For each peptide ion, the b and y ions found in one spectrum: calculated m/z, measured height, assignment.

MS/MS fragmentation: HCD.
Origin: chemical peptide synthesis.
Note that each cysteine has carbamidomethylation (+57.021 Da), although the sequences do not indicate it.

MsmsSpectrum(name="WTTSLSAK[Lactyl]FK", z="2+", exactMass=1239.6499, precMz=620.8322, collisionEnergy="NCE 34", peaks=[(147.113,17,"y1"),(288.134,21,"b2"),(294.181,29,"y2"),(383.229,1,"y6 2+"),(476.214,1,"b4"),(477.269,1,"y8 2+"),(494.297,40,"y3"),(565.334,30,"y4"),(652.366,78,"y5"),(676.330,1,"b6"),(765.451,32,"y6"),(852.483,52,"y7"),(953.530,100,"y8"),(1054.578,48,"y9"),(1094.552,2,"b9")])

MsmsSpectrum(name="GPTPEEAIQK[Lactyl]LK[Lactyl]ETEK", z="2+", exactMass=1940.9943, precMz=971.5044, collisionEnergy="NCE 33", peaks=[(147.113,18,"y1"),(155.081,50,"b2"),(256.129,34,"b3"),(276.155,12,"y2"),(353.182,5,"b4"),(377.203,34,"y3"),(482.225,7,"b5"),(506.246,38,"y4"),(611.267,6,"b6"),(682.304,7,"b7"),(706.362,75,"y5"),(795.388,6,"b8"),(819.446,62,"y6"),(843.943,69,"y13 2+"),(894.467,4,"y14 2+"),(923.447,4,"b9"),(1019.562,71,"y7"),(1123.563,5,"b10"),(1147.620,100,"y8"),(1260.705,68,"y9"),(1331.742,49,"y10"),(1436.763,6,"b12"),(1460.784,37,"y11"),(1589.827,16,"y12"),(1686.880,56,"y13"),(1787.927,11,"y14")])

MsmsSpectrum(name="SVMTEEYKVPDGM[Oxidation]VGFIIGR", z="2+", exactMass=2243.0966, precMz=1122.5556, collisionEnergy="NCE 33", peaks=[(175.119,30,"y1"),(187.108,13,"b2"),(232.140,10,"y2"),(318.148,7,"b3"),(345.224,10,"y3"),(419.196,9,"b4"),(458.309,7,"y4"),(548.238,10,"b5"),(589.305,5,"y11 2+"),(605.377,3,"y5"),(662.398,11,"y6"),(677.281,20,"b6"),(761.467,6,"y7"),(840.344,11,"b7"),(965.524,23,"y9"),(968.439,7,"b8"),(1035.500,2,"b19 2+"),(1067.508,50,"b9"),(1080.551,3,"y10"),(1177.603,100,"y11"),(1276.672,25,"y12"),(1279.588,4,"b11"),(1404.767,17,"y13"),(1567.830,6,"y14"),(1696.873,3,"y15")])

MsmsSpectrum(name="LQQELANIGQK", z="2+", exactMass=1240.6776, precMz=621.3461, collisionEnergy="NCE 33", peaks=[(147.113,74,"y1"),(242.150,88,"b2"),(275.171,13,"y2"),(332.193,66,"y3"),(370.208,16,"b3"),(445.277,30,"y4"),(499.251,7,"b4"),(559.320,47,"y5"),(612.335,7,"b5"),(630.357,67,"y6"),(743.441,61,"y7"),(872.484,66,"y8"),(910.499,4,"b8"),(1000.542,100,"y9")])

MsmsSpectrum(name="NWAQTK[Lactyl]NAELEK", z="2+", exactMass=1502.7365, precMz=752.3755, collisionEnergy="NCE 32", peaks=[(147.113,51,"y1"),(276.155,12,"y2"),(301.130,100,"b2"),(372.167,79,"b3"),(389.239,27,"y3"),(500.225,7,"b4"),(518.282,21,"y4"),(566.796,3,"y9 2+"),(601.273,3,"b5"),(695.354,7,"y11 2+"),(703.362,23,"y6"),(903.478,25,"y7"),(915.432,4,"b7"),(986.469,9,"b8"),(1004.526,78,"y8"),(1132.584,32,"y9"),(1203.622,57,"y10")])

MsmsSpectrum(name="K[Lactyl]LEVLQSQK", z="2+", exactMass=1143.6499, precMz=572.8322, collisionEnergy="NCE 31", peaks=[(147.113,16,"y1"),(275.171,5,"y2"),(314.207,39,"b2"),(362.203,31,"y3"),(392.234,1,"b6 2+"),(443.250,36,"b3"),(490.262,19,"y4"),(542.318,10,"b4"),(603.346,34,"y5"),(655.403,4,"b5"),(702.414,32,"y6"),(783.461,1,"b6"),(831.457,100,"y7"),(870.493,1,"b7"),(944.541,29,"y8"),(998.552,1,"b8")])

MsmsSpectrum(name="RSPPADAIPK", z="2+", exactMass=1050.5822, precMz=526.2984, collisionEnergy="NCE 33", peaks=[(147.113,13,"y1"),(244.140,2,"b2"),(244.166,100,"y2"),(312.659,3,"b6 2+"),(348.177,4,"b7 2+"),(357.250,1,"y3"),(404.732,1,"y8 2+"),(428.287,3,"y4"),(509.283,2,"b5"),(624.310,30,"b6"),(695.347,46,"b7"),(808.431,73,"b8"),(895.488,1,"y9")])

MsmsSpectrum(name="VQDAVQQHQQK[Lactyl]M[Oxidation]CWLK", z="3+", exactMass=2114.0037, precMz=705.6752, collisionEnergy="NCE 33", peaks=[(147.113,50,"y1"),(228.134,100,"b2"),(260.197,33,"y2"),(343.161,41,"b3"),(414.198,30,"b4"),(446.276,21,"y3"),(673.821,12,"y9 2+"),(753.342,17,"y5"),(1034.501,9,"b9")])

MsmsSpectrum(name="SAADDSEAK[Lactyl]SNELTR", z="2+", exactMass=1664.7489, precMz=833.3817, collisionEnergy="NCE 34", peaks=[(159.076,52,"b2"),(175.119,100,"y1"),(230.114,21,"b3"),(276.167,20,"y2"),(345.140,15,"b4"),(389.251,22,"y3"),(460.167,7,"b5"),(632.336,23,"y5"),(676.242,7,"b7"),(719.368,98,"y6"),(919.484,71,"y7"),(990.521,95,"y8"),(1119.564,49,"y9"),(1206.596,55,"y10"),(1321.623,29,"y11"),(1436.650,29,"y12"),(1507.687,10,"y13")])

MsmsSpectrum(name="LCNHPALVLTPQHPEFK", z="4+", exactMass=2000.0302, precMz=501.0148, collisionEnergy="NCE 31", peaks=[(147.113,71,"y1"),(274.122,23,"b2"),(294.181,38,"y2"),(347.160,18,"b6 2+"),(366.198,3,"y9 3+"),(388.165,6,"b3"),(393.201,2,"y6 2+"),(403.703,4,"b7 2+"),(441.727,88,"y7 2+"),(453.237,14,"b8 2+"),(492.945,9,"y13 3+"),(509.779,3,"b9 2+"),(520.277,86,"y4"),(525.224,36,"b4"),(548.793,12,"y9 2+"),(598.327,12,"y10 2+"),(608.829,4,"b11 2+"),(657.336,34,"y5"),(690.388,2,"y12 2+"),(693.314,64,"b6"),(738.914,7,"y13 2+"),(785.394,20,"y6"),(806.398,24,"b7"),(882.447,100,"y7"),(905.466,38,"b8"),(983.495,33,"y8"),(1018.550,9,"b9"),(1096.579,22,"y9"),(1119.598,1,"b10"),(1195.647,1,"y10")])

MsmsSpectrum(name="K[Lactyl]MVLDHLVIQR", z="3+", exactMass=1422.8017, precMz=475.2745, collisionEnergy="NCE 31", peaks=[(175.119,56,"y1"),(208.634,3,"y3 2+"),(303.178,10,"y2"),(332.164,26,"b2"),(383.240,22,"y6 2+"),(398.705,35,"b6 2+"),(416.262,49,"y3"),(431.232,14,"b3"),(440.754,25,"y7 2+"),(497.296,43,"y8 2+"),(504.781,2,"b8 2+"),(515.330,100,"y4"),(546.830,49,"y9 2+"),(612.350,39,"y10 2+"),(628.414,54,"y5"),(659.343,23,"b5"),(765.473,12,"y6"),(796.402,16,"b6"),(880.500,20,"y7"),(993.584,12,"y8"),(1092.652,1,"y9")])